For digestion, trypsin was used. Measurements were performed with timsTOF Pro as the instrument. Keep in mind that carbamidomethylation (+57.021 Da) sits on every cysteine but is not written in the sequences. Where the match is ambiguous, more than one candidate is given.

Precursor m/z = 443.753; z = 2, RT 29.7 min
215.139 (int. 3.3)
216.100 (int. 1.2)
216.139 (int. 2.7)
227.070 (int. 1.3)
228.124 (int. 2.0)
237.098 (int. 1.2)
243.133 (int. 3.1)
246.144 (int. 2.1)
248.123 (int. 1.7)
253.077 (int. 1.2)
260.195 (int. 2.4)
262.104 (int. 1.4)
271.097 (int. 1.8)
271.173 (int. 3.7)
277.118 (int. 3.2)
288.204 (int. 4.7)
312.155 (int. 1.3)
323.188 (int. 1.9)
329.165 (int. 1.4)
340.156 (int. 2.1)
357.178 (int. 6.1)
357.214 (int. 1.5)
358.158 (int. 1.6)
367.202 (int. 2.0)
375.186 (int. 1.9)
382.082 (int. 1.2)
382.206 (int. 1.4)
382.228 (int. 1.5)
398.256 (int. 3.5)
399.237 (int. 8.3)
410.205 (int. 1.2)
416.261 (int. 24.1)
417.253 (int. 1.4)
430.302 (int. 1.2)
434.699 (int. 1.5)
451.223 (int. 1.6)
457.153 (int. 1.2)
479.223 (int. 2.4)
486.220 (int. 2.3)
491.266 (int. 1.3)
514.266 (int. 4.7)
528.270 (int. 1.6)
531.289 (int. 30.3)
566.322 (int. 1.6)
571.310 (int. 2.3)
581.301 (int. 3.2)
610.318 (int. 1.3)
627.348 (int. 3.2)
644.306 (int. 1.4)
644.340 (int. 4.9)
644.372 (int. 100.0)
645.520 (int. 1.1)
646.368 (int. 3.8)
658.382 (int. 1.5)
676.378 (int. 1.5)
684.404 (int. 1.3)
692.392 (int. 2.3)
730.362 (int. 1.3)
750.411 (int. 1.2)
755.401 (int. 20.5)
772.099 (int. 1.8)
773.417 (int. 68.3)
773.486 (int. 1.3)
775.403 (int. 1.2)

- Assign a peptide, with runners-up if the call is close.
  IELDQIR (prob. 99%)

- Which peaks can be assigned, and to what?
  644.372 y5
773.417 y6
531.289 y4
416.261 y3
755.401 y6-H2O
399.237 y3-NH3
357.178 int. LDQ
288.204 y2
514.266 y4-NH3
271.173 y2-NH3
215.139 a2
627.348 y5-NH3
243.133 b2
486.220 int. ELDQ
358.158 int. ELD

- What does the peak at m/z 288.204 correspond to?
  At m/z 288.204: y2, corresponding to the last 2 residues (IR), charge 1+.